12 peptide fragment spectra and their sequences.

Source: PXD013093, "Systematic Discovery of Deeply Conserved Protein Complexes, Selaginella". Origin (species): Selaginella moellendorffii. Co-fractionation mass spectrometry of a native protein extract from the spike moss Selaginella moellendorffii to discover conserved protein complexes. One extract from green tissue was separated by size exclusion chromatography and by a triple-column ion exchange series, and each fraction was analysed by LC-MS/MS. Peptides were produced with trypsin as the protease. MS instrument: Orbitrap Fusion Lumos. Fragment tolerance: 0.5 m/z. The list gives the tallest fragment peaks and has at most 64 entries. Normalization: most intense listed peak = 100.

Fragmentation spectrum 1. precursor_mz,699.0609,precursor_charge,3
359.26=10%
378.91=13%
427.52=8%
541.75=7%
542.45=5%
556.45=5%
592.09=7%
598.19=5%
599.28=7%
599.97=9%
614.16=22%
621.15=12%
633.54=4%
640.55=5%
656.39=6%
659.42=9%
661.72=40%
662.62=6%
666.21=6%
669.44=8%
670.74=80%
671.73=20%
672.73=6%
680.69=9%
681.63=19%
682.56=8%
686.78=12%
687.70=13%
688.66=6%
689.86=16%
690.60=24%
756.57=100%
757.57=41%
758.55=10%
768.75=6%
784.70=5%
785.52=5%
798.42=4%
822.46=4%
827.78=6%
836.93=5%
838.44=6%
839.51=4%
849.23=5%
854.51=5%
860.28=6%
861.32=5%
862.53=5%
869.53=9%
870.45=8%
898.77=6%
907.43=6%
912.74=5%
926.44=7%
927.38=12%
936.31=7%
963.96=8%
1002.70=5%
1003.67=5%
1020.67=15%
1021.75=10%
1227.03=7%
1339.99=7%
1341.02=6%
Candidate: KVTVQLVSEELLPGTQEPK 0.99
Fragment ions:
359.26=10% "?"
378.91=13% "y7++"
427.52=8% "?"
541.75=7% "?"
542.45=5% "?"
556.45=5% "?"
592.09=7% "?"
598.19=5% "?"
599.28=7% "?"
599.97=9% "?"
614.16=22% "b11++"
621.15=12% "y11++"
633.54=4% "?"
640.55=5% "?"
656.39=6% "?"
659.42=9% "y6"
661.72=40% "b12-H2O++"
662.62=6% "?"
666.21=6% "?"
669.44=8% "b6"
670.74=80% "b12++"
671.73=20% "?"
672.73=6% "?"
680.69=9% "?"
681.63=19% "?"
682.56=8% "?"
686.78=12% "?"
687.70=13% "?"
688.66=6% "?"
689.86=16% "?"
690.60=24% "?"
756.57=100% "y7"
757.57=41% "y7 isotope"
758.55=10% "?"
768.75=6% "b7"
784.70=5% "?"
785.52=5% "?"
798.42=4% "?"
822.46=4% "?"
827.78=6% "?"
836.93=5% "?"
838.44=6% "?"
839.51=4% "?"
849.23=5% "?"
854.51=5% "?"
860.28=6% "?"
861.32=5% "?"
862.53=5% "?"
869.53=9% "y8"
870.45=8% "?"
898.77=6% "?"
907.43=6% "?"
912.74=5% "?"
926.44=7% "?"
927.38=12% "?"
936.31=7% "?"
963.96=8% "?"
1002.70=5% "?"
1003.67=5% "?"
1020.67=15% "?"
1021.75=10% "?"
1227.03=7% "?"
1339.99=7% "b12"
1341.02=6% "b12 isotope"

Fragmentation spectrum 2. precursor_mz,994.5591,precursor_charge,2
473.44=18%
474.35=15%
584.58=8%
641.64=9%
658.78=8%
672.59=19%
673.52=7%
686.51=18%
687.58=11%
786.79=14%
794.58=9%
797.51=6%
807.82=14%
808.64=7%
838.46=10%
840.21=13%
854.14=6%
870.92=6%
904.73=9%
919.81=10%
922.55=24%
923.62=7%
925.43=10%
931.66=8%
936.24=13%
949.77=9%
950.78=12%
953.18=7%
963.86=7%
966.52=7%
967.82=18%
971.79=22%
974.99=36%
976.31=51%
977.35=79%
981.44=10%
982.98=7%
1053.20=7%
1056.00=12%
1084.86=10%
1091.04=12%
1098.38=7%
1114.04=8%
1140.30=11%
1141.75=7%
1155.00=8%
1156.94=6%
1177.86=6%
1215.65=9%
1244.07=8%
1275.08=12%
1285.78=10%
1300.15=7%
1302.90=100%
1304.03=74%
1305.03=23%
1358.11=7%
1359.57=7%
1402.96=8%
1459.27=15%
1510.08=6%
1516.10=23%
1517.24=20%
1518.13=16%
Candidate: LFIVGGVPEETLFIPQTK 0.90
Fragment ions:
473.44=18% "y4 or b4"
474.35=15% "?"
584.58=8% "?"
641.64=9% "?"
658.78=8% "a7"
672.59=19% "?"
673.52=7% "?"
686.51=18% "b7"
687.58=11% "?"
786.79=14% "?"
794.58=9% "?"
797.51=6% "?"
807.82=14% "?"
808.64=7% "?"
838.46=10% "?"
840.21=13% "?"
854.14=6% "?"
870.92=6% "?"
904.73=9% "?"
919.81=10% "?"
922.55=24% "?"
923.62=7% "?"
925.43=10% "?"
931.66=8% "?"
936.24=13% "?"
949.77=9% "?"
950.78=12% "?"
953.18=7% "?"
963.86=7% "?"
966.52=7% "?"
967.82=18% "?"
971.79=22% "?"
974.99=36% "?"
976.31=51% "?"
977.35=79% "?"
981.44=10% "?"
982.98=7% "?"
1053.20=7% "?"
1056.00=12% "?"
1084.86=10% "?"
1091.04=12% "?"
1098.38=7% "?"
1114.04=8% "?"
1140.30=11% "?"
1141.75=7% "?"
1155.00=8% "?"
1156.94=6% "?"
1177.86=6% "?"
1215.65=9% "?"
1244.07=8% "?"
1275.08=12% "?"
1285.78=10% "y11-NH3"
1300.15=7% "?"
1302.90=100% "y11"
1304.03=74% "y11 isotope"
1305.03=23% "?"
1358.11=7% "?"
1359.57=7% "?"
1402.96=8% "b13"
1459.27=15% "?"
1510.08=6% "?"
1516.10=23% "b14 or y14"
1517.24=20% "?"
1518.13=16% "?"

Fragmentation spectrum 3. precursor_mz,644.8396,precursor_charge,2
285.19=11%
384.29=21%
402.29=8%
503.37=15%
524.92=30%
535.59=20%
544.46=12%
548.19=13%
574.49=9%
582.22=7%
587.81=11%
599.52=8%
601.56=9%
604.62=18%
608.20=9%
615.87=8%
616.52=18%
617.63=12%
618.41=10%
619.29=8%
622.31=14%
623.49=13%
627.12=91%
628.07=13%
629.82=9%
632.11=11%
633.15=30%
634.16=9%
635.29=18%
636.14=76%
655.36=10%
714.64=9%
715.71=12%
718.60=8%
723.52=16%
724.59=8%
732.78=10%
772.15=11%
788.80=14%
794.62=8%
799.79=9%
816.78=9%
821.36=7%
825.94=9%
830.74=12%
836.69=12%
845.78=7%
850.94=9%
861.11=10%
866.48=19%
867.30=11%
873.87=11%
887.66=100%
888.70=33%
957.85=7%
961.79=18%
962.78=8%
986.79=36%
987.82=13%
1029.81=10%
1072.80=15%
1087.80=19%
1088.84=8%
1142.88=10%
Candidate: NSTVGDVINELK 0.99
Fragment ions:
285.19=11% "b3-H2O"
384.29=21% "b4-H2O"
402.29=8% "b4"
503.37=15% "y4"
524.92=30% "?"
535.59=20% "?"
544.46=12% "y10++"
548.19=13% "?"
574.49=9% "b6"
582.22=7% "?"
587.81=11% "?"
599.52=8% "y5-NH3"
601.56=9% "?"
604.62=18% "?"
608.20=9% "?"
615.87=8% "?"
616.52=18% "y5"
617.63=12% "?"
618.41=10% "?"
619.29=8% "?"
622.31=14% "?"
623.49=13% "?"
627.12=91% "?"
628.07=13% "?"
629.82=9% "?"
632.11=11% "?"
633.15=30% "?"
634.16=9% "?"
635.29=18% "?"
636.14=76% "precursor-H2O++"
655.36=10% "?"
714.64=9% "?"
715.71=12% "y6"
718.60=8% "?"
723.52=16% "?"
724.59=8% "?"
732.78=10% "?"
772.15=11% "?"
788.80=14% "?"
794.62=8% "?"
799.79=9% "?"
816.78=9% "?"
821.36=7% "?"
825.94=9% "?"
830.74=12% "y7"
836.69=12% "?"
845.78=7% "?"
850.94=9% "?"
861.11=10% "?"
866.48=19% "?"
867.30=11% "?"
873.87=11% "?"
887.66=100% "y8"
888.70=33% "y8 isotope"
957.85=7% "?"
961.79=18% "?"
962.78=8% "?"
986.79=36% "y9"
987.82=13% "y9 isotope"
1029.81=10% "b10"
1072.80=15% "?"
1087.80=19% "y10"
1088.84=8% "y10 isotope"
1142.88=10% "b11"

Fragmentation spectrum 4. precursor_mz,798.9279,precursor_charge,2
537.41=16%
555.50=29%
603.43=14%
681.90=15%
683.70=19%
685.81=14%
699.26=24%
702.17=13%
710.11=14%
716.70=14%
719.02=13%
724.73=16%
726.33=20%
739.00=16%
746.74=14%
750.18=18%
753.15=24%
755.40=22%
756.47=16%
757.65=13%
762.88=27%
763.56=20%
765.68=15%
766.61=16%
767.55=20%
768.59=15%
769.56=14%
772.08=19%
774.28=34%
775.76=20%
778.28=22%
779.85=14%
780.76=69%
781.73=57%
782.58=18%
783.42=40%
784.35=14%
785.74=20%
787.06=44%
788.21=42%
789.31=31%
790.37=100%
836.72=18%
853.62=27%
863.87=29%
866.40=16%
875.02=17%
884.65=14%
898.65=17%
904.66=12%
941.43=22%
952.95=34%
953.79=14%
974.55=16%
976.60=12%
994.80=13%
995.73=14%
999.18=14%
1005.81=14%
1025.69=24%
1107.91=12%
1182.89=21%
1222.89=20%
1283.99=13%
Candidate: EALTTEVHLLDVEK 0.99
Fragment ions:
537.41=16% "?"
555.50=29% "?"
603.43=14% "y5"
681.90=15% "?"
683.70=19% "?"
685.81=14% "?"
699.26=24% "y12++"
702.17=13% "?"
710.11=14% "?"
716.70=14% "y6"
719.02=13% "?"
724.73=16% "?"
726.33=20% "?"
739.00=16% "?"
746.74=14% "?"
750.18=18% "?"
753.15=24% "?"
755.40=22% "?"
756.47=16% "?"
757.65=13% "?"
762.88=27% "?"
763.56=20% "?"
765.68=15% "?"
766.61=16% "?"
767.55=20% "?"
768.59=15% "?"
769.56=14% "?"
772.08=19% "?"
774.28=34% "?"
775.76=20% "?"
778.28=22% "?"
779.85=14% "?"
780.76=69% "?"
781.73=57% "?"
782.58=18% "?"
783.42=40% "?"
784.35=14% "?"
785.74=20% "?"
787.06=44% "?"
788.21=42% "?"
789.31=31% "?"
790.37=100% "precursor-H2O++"
836.72=18% "?"
853.62=27% "y7"
863.87=29% "?"
866.40=16% "?"
875.02=17% "?"
884.65=14% "?"
898.65=17% "?"
904.66=12% "?"
941.43=22% "?"
952.95=34% "y8"
953.79=14% "y8 isotope"
974.55=16% "?"
976.60=12% "?"
994.80=13% "b9"
995.73=14% "?"
999.18=14% "?"
1005.81=14% "?"
1025.69=24% "?"
1107.91=12% "b10"
1182.89=21% "y10"
1222.89=20% "b11"
1283.99=13% "y11"

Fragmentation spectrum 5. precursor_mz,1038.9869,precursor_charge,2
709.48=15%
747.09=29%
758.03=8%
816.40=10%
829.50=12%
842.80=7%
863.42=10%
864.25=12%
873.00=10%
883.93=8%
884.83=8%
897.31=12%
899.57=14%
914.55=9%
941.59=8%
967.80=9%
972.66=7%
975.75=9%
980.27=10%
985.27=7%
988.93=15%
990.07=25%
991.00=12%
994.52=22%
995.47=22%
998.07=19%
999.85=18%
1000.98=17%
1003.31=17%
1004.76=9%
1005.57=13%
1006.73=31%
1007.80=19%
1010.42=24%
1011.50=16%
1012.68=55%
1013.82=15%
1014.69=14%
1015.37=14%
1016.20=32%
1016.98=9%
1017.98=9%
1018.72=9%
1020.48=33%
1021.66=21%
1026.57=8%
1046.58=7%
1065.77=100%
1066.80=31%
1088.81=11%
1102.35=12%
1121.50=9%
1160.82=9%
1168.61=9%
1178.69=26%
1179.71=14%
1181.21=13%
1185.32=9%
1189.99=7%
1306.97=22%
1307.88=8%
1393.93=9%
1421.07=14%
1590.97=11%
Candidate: APASDDTIQLPASTSADSSSR 0.90
Fragment ions:
709.48=15% "y7"
747.09=29% "?"
758.03=8% "?"
816.40=10% "?"
829.50=12% "?"
842.80=7% "?"
863.42=10% "?"
864.25=12% "?"
873.00=10% "?"
883.93=8% "?"
884.83=8% "?"
897.31=12% "?"
899.57=14% "b9"
914.55=9% "?"
941.59=8% "?"
967.80=9% "?"
972.66=7% "?"
975.75=9% "?"
980.27=10% "?"
985.27=7% "?"
988.93=15% "?"
990.07=25% "?"
991.00=12% "?"
994.52=22% "?"
995.47=22% "?"
998.07=19% "?"
999.85=18% "?"
1000.98=17% "?"
1003.31=17% "?"
1004.76=9% "?"
1005.57=13% "?"
1006.73=31% "?"
1007.80=19% "?"
1010.42=24% "?"
1011.50=16% "?"
1012.68=55% "b10"
1013.82=15% "b10 isotope"
1014.69=14% "?"
1015.37=14% "?"
1016.20=32% "?"
1016.98=9% "?"
1017.98=9% "?"
1018.72=9% "?"
1020.48=33% "?"
1021.66=21% "?"
1026.57=8% "?"
1046.58=7% "?"
1065.77=100% "y11"
1066.80=31% "y11 isotope"
1088.81=11% "?"
1102.35=12% "?"
1121.50=9% "?"
1160.82=9% "?"
1168.61=9% "?"
1178.69=26% "y12"
1179.71=14% "y12 isotope"
1181.21=13% "?"
1185.32=9% "?"
1189.99=7% "?"
1306.97=22% "?"
1307.88=8% "?"
1393.93=9% "?"
1421.07=14% "?"
1590.97=11% "?"

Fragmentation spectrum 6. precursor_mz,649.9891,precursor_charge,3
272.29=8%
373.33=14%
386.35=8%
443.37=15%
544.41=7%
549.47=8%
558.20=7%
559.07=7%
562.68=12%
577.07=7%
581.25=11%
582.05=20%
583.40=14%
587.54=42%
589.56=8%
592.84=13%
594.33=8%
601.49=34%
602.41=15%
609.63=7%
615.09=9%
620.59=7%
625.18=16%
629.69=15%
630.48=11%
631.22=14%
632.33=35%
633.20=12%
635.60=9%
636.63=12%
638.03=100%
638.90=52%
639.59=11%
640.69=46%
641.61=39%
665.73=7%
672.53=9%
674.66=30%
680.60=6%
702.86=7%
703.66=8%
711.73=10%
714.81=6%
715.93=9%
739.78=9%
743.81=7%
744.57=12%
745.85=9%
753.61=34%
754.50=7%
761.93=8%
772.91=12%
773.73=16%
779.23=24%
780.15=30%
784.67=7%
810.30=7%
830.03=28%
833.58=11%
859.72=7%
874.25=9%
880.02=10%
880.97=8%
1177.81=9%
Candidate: YAQDNQISLSGVAGTGPGGR 0.90
Fragment ions:
272.29=8% "?"
373.33=14% "?"
386.35=8% "?"
443.37=15% "y5"
544.41=7% "y6"
549.47=8% "y13-H2O++"
558.20=7% "y13++"
559.07=7% "?"
562.68=12% "?"
577.07=7% "?"
581.25=11% "?"
582.05=20% "?"
583.40=14% "?"
587.54=42% "?"
589.56=8% "b11++"
592.84=13% "?"
594.33=8% "?"
601.49=34% "y7"
602.41=15% "y7 isotope"
609.63=7% "?"
615.09=9% "y14++"
620.59=7% "?"
625.18=16% "?"
629.69=15% "?"
630.48=11% "?"
631.22=14% "?"
632.33=35% "?"
633.20=12% "?"
635.60=9% "?"
636.63=12% "?"
638.03=100% "?"
638.90=52% "?"
639.59=11% "?"
640.69=46% "?"
641.61=39% "?"
665.73=7% "?"
672.53=9% "y8"
674.66=30% "b13++"
680.60=6% "?"
702.86=7% "b14++"
703.66=8% "?"
711.73=10% "?"
714.81=6% "?"
715.93=9% "?"
739.78=9% "?"
743.81=7% "?"
744.57=12% "b15-H2O++"
745.85=9% "?"
753.61=34% "b15++"
754.50=7% "?"
761.93=8% "?"
772.91=12% "b16-H2O++"
773.73=16% "?"
779.23=24% "?"
780.15=30% "?"
784.67=7% "?"
810.30=7% "?"
830.03=28% "?"
833.58=11% "?"
859.72=7% "?"
874.25=9% "?"
880.02=10% "?"
880.97=8% "?"
1177.81=9% "?"

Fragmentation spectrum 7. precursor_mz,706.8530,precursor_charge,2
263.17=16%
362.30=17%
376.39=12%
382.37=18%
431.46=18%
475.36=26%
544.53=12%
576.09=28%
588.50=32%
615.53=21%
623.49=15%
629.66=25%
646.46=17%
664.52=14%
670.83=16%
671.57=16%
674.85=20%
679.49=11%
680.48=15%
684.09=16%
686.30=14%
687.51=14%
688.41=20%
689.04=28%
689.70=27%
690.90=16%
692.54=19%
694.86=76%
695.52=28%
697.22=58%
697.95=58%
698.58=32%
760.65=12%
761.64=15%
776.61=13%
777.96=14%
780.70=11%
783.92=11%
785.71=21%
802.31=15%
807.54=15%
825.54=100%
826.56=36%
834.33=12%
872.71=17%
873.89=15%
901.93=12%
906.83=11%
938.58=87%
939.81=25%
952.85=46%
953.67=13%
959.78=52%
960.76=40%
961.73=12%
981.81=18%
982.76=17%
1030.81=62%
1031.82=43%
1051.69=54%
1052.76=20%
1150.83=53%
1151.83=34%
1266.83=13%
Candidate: YVVLLDSEEM(+15.99)AK 0.99
Fragment ions:
263.17=16% "b2"
362.30=17% "b3"
376.39=12% "?"
382.37=18% "?"
431.46=18% "?"
475.36=26% "b4"
544.53=12% "?"
576.09=28% "y10++"
588.50=32% "b5"
615.53=21% "?"
623.49=15% "y5"
629.66=25% "?"
646.46=17% "?"
664.52=14% "?"
670.83=16% "?"
671.57=16% "?"
674.85=20% "?"
679.49=11% "?"
680.48=15% "?"
684.09=16% "?"
686.30=14% "?"
687.51=14% "?"
688.41=20% "?"
689.04=28% "?"
689.70=27% "?"
690.90=16% "?"
692.54=19% "?"
694.86=76% "?"
695.52=28% "?"
697.22=58% "?"
697.95=58% "precursor-H2O++"
698.58=32% "?"
760.65=12% "?"
761.64=15% "?"
776.61=13% "?"
777.96=14% "?"
780.70=11% "?"
783.92=11% "?"
785.71=21% "?"
802.31=15% "?"
807.54=15% "?"
825.54=100% "y7"
826.56=36% "y7 isotope"
834.33=12% "?"
872.71=17% "?"
873.89=15% "?"
901.93=12% "?"
906.83=11% "?"
938.58=87% "y8"
939.81=25% "?"
952.85=46% "?"
953.67=13% "?"
959.78=52% "?"
960.76=40% "?"
961.73=12% "?"
981.81=18% "?"
982.76=17% "?"
1030.81=62% "?"
1031.82=43% "?"
1051.69=54% "y9"
1052.76=20% "y9 isotope"
1150.83=53% "y10"
1151.83=34% "y10 isotope"
1266.83=13% "b11"

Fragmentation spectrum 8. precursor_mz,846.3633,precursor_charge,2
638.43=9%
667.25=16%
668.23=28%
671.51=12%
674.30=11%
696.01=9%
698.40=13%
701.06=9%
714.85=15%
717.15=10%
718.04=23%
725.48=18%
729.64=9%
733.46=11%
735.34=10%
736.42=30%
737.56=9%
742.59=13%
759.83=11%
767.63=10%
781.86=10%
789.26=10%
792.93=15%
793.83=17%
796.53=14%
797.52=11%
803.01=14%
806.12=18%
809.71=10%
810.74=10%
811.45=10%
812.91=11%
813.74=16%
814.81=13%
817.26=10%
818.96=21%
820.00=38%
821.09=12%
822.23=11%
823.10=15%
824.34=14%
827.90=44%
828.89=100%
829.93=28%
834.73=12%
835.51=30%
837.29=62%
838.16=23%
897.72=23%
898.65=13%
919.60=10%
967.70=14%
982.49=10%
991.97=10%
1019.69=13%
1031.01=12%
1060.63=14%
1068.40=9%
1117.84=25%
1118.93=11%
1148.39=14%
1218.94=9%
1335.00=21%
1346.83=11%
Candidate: DWDGTGYTASFDTQK 0.99
Fragment ions:
638.43=9% "y5"
667.25=16% "?"
668.23=28% "?"
671.51=12% "?"
674.30=11% "?"
696.01=9% "y13++"
698.40=13% "?"
701.06=9% "?"
714.85=15% "?"
717.15=10% "?"
718.04=23% "?"
725.48=18% "y6"
729.64=9% "?"
733.46=11% "?"
735.34=10% "?"
736.42=30% "?"
737.56=9% "?"
742.59=13% "?"
759.83=11% "?"
767.63=10% "?"
781.86=10% "?"
789.26=10% "?"
792.93=15% "?"
793.83=17% "?"
796.53=14% "y7"
797.52=11% "?"
803.01=14% "?"
806.12=18% "?"
809.71=10% "?"
810.74=10% "?"
811.45=10% "?"
812.91=11% "?"
813.74=16% "?"
814.81=13% "?"
817.26=10% "?"
818.96=21% "?"
820.00=38% "?"
821.09=12% "?"
822.23=11% "?"
823.10=15% "?"
824.34=14% "?"
827.90=44% "?"
828.89=100% "?"
829.93=28% "?"
834.73=12% "?"
835.51=30% "?"
837.29=62% "precursor-H2O++"
838.16=23% "?"
897.72=23% "?"
898.65=13% "?"
919.60=10% "?"
967.70=14% "?"
982.49=10% "?"
991.97=10% "?"
1019.69=13% "?"
1031.01=12% "?"
1060.63=14% "y9"
1068.40=9% "?"
1117.84=25% "?"
1118.93=11% "?"
1148.39=14% "?"
1218.94=9% "?"
1335.00=21% "?"
1346.83=11% "?"

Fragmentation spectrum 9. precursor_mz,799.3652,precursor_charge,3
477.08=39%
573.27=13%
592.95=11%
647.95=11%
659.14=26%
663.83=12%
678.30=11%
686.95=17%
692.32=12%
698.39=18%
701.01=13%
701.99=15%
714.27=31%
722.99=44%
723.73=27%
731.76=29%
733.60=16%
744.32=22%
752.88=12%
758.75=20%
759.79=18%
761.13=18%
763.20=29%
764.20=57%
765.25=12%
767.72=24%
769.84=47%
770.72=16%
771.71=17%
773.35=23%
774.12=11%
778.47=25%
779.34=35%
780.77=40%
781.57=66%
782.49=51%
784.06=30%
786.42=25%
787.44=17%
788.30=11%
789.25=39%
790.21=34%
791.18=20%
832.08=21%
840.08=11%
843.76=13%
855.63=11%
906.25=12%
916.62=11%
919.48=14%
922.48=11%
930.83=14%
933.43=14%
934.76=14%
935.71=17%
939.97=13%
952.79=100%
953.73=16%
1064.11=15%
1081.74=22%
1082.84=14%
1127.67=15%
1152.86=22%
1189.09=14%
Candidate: KM(+15.99)DTTVNM(+15.99)QYAEPPDFVYSK 0.90
Fragment ions:
477.08=39% "y8++"
573.27=13% "?"
592.95=11% "?"
647.95=11% "?"
659.14=26% "?"
663.83=12% "?"
678.30=11% "?"
686.95=17% "?"
692.32=12% "?"
698.39=18% "?"
701.01=13% "?"
701.99=15% "?"
714.27=31% "?"
722.99=44% "?"
723.73=27% "?"
731.76=29% "?"
733.60=16% "?"
744.32=22% "?"
752.88=12% "?"
758.75=20% "y6"
759.79=18% "?"
761.13=18% "?"
763.20=29% "?"
764.20=57% "?"
765.25=12% "?"
767.72=24% "?"
769.84=47% "?"
770.72=16% "?"
771.71=17% "b13++"
773.35=23% "?"
774.12=11% "?"
778.47=25% "?"
779.34=35% "?"
780.77=40% "?"
781.57=66% "?"
782.49=51% "?"
784.06=30% "?"
786.42=25% "?"
787.44=17% "?"
788.30=11% "?"
789.25=39% "?"
790.21=34% "?"
791.18=20% "?"
832.08=21% "?"
840.08=11% "?"
843.76=13% "?"
855.63=11% "y7"
906.25=12% "?"
916.62=11% "?"
919.48=14% "?"
922.48=11% "?"
930.83=14% "?"
933.43=14% "?"
934.76=14% "?"
935.71=17% "y8-NH3 or b8-H2O"
939.97=13% "?"
952.79=100% "y8"
953.73=16% "?"
1064.11=15% "?"
1081.74=22% "y9 or b9"
1082.84=14% "?"
1127.67=15% "?"
1152.86=22% "y10"
1189.09=14% "?"

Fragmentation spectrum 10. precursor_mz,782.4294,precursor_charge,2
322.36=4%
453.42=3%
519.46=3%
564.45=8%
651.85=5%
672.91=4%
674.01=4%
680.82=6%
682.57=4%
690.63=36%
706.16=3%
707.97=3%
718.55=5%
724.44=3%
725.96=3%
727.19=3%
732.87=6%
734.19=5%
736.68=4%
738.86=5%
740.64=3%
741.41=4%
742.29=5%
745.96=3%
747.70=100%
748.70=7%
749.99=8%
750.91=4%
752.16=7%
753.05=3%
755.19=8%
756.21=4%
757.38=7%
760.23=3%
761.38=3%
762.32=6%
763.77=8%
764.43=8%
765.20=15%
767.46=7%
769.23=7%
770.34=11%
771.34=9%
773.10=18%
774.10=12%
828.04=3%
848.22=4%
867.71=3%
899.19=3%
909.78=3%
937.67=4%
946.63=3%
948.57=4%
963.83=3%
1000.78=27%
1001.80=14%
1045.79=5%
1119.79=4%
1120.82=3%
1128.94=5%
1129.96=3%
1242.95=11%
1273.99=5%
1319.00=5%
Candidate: AIHNQPLTAVIDGSK 0.99
Fragment ions:
322.36=4% "b3"
453.42=3% "?"
519.46=3% "y5"
564.45=8% "b5"
651.85=5% "?"
672.91=4% "?"
674.01=4% "?"
680.82=6% "?"
682.57=4% "?"
690.63=36% "y13++"
706.16=3% "?"
707.97=3% "?"
718.55=5% "?"
724.44=3% "?"
725.96=3% "?"
727.19=3% "?"
732.87=6% "?"
734.19=5% "?"
736.68=4% "?"
738.86=5% "?"
740.64=3% "?"
741.41=4% "?"
742.29=5% "?"
745.96=3% "?"
747.70=100% "?"
748.70=7% "?"
749.99=8% "?"
750.91=4% "?"
752.16=7% "?"
753.05=3% "?"
755.19=8% "?"
756.21=4% "?"
757.38=7% "?"
760.23=3% "?"
761.38=3% "?"
762.32=6% "?"
763.77=8% "?"
764.43=8% "?"
765.20=15% "?"
767.46=7% "?"
769.23=7% "?"
770.34=11% "?"
771.34=9% "?"
773.10=18% "?"
774.10=12% "?"
828.04=3% "?"
848.22=4% "?"
867.71=3% "?"
899.19=3% "?"
909.78=3% "?"
937.67=4% "?"
946.63=3% "b9"
948.57=4% "?"
963.83=3% "?"
1000.78=27% "y10"
1001.80=14% "y10 isotope"
1045.79=5% "b10"
1119.79=4% "?"
1120.82=3% "?"
1128.94=5% "?"
1129.96=3% "?"
1242.95=11% "y12"
1273.99=5% "b12"
1319.00=5% "?"

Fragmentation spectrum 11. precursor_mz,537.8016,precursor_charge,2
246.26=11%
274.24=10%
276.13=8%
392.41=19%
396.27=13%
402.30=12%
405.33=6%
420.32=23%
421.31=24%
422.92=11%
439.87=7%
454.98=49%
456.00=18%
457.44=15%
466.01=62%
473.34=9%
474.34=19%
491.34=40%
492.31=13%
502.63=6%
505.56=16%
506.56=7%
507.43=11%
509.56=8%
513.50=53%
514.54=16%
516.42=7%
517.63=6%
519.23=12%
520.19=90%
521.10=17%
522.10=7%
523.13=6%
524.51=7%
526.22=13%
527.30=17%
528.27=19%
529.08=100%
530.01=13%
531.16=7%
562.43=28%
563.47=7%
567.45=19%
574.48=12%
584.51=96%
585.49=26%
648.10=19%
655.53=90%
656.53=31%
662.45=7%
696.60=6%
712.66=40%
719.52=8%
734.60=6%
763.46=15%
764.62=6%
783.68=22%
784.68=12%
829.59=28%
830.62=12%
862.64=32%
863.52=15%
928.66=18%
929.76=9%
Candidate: GSFQAAPAVVK 0.99
Fragment ions:
246.26=11% "y2"
274.24=10% "b3-H2O"
276.13=8% "?"
392.41=19% "y8++ or a4"
396.27=13% "?"
402.30=12% "b4-H2O"
405.33=6% "?"
420.32=23% "b4"
421.31=24% "?"
422.92=11% "?"
439.87=7% "?"
454.98=49% "?"
456.00=18% "?"
457.44=15% "?"
466.01=62% "y9++"
473.34=9% "b5-H2O"
474.34=19% "b5-NH3"
491.34=40% "b5"
492.31=13% "b5 isotope"
502.63=6% "?"
505.56=16% "?"
506.56=7% "?"
507.43=11% "?"
509.56=8% "y10++"
513.50=53% "y5"
514.54=16% "y5 isotope"
516.42=7% "?"
517.63=6% "?"
519.23=12% "?"
520.19=90% "?"
521.10=17% "?"
522.10=7% "?"
523.13=6% "?"
524.51=7% "?"
526.22=13% "?"
527.30=17% "?"
528.27=19% "?"
529.08=100% "precursor-H2O++"
530.01=13% "?"
531.16=7% "?"
562.43=28% "b6"
563.47=7% "b6 isotope"
567.45=19% "y6-NH3"
574.48=12% "?"
584.51=96% "y6"
585.49=26% "y6 isotope"
648.10=19% "?"
655.53=90% "y7"
656.53=31% "y7 isotope"
662.45=7% "?"
696.60=6% "?"
712.66=40% "?"
719.52=8% "?"
734.60=6% "?"
763.46=15% "?"
764.62=6% "?"
783.68=22% "y8"
784.68=12% "y8 isotope"
829.59=28% "b9"
830.62=12% "b9 isotope"
862.64=32% "?"
863.52=15% "?"
928.66=18% "b10"
929.76=9% "b10 isotope"

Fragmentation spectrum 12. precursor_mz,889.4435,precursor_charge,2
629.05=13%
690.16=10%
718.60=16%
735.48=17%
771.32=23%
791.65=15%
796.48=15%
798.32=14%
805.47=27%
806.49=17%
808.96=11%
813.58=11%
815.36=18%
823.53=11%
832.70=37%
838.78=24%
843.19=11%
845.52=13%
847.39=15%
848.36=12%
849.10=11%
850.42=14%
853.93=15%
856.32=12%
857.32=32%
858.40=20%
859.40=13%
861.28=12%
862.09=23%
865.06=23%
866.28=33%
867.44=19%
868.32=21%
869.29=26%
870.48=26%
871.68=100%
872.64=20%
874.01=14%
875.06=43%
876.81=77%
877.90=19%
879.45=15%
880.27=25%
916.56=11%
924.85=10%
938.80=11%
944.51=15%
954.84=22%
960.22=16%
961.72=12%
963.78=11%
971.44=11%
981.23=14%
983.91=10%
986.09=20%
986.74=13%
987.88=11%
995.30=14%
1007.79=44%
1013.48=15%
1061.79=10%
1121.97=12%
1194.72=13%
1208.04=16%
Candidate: GAANGSLSIMASGTNEGLK 0.90
Fragment ions:
629.05=13% "?"
690.16=10% "?"
718.60=16% "y7"
735.48=17% "?"
771.32=23% "?"
791.65=15% "?"
796.48=15% "?"
798.32=14% "?"
805.47=27% "y8"
806.49=17% "y8 isotope"
808.96=11% "?"
813.58=11% "?"
815.36=18% "?"
823.53=11% "?"
832.70=37% "?"
838.78=24% "?"
843.19=11% "?"
845.52=13% "?"
847.39=15% "?"
848.36=12% "?"
849.10=11% "?"
850.42=14% "?"
853.93=15% "?"
856.32=12% "?"
857.32=32% "?"
858.40=20% "?"
859.40=13% "?"
861.28=12% "?"
862.09=23% "?"
865.06=23% "?"
866.28=33% "?"
867.44=19% "?"
868.32=21% "?"
869.29=26% "?"
870.48=26% "?"
871.68=100% "?"
872.64=20% "?"
874.01=14% "?"
875.06=43% "?"
876.81=77% "y9"
877.90=19% "y9 isotope"
879.45=15% "?"
880.27=25% "?"
916.56=11% "?"
924.85=10% "?"
938.80=11% "?"
944.51=15% "?"
954.84=22% "?"
960.22=16% "?"
961.72=12% "?"
963.78=11% "?"
971.44=11% "?"
981.23=14% "?"
983.91=10% "?"
986.09=20% "?"
986.74=13% "?"
987.88=11% "?"
995.30=14% "?"
1007.79=44% "y10"
1013.48=15% "?"
1061.79=10% "?"
1121.97=12% "?"
1194.72=13% "?"
1208.04=16% "?"